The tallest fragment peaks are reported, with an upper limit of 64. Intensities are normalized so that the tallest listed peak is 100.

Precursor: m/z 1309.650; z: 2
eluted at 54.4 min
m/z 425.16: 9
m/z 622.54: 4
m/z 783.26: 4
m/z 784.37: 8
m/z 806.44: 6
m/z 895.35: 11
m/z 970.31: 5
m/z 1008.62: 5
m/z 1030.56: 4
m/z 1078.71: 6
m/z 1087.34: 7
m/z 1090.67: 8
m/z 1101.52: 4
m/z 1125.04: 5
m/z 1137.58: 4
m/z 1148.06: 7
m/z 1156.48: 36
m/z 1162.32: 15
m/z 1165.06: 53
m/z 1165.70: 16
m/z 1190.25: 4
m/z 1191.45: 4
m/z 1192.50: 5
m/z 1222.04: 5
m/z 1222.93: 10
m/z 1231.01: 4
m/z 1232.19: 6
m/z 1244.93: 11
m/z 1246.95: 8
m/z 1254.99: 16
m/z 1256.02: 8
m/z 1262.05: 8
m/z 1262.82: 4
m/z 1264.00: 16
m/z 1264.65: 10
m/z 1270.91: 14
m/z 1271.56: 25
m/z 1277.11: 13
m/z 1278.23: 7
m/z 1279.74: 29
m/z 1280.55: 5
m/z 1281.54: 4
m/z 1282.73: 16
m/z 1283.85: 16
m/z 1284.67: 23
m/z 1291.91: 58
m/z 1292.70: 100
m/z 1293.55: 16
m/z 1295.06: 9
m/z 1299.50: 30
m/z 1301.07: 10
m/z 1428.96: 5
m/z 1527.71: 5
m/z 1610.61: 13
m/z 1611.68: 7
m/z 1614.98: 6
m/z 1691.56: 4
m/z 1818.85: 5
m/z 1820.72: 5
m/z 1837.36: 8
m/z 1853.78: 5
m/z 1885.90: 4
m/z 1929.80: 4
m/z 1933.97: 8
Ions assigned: 425.16 y3; 784.37 b6; 895.35 y8; 1008.62 y9; 1156.48 y20-18^2; 1162.32 a10; 1165.06 y20^2; 1299.50 y11; 1527.71 y13; 1610.61 b13; 1611.68 b13 iso1; 1818.85 b15-18; 1933.97 b16-17
What it could be:
- C[Carbamidomethyl]ERPLQGYSVEYQLLNGGELHR (near certain, 99%)
Bond coverage: 7 of 21
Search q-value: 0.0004
Protein match: Integrin beta-4 (ITGB4, P16144)
Position in protein: 1553-1574
Residues whose order the peaks leave open: C1-E2, R3-Q6, G7-S9, V10-E11, Y12-Q13, L15-E19, L20-R22

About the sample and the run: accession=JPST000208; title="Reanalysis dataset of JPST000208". The sample is from Homo sapiens. Sample details: material: cultured cells; health: colorectal cancer; mixed cell lines: SW480 (non-metastatic) and SW620 (metastatic). The proteins underwent trypsin digestion. The mass spectrometer used for acquisition was LTQ Orbitrap Velos. Expect fragment mass errors of up to 0.5 m/z.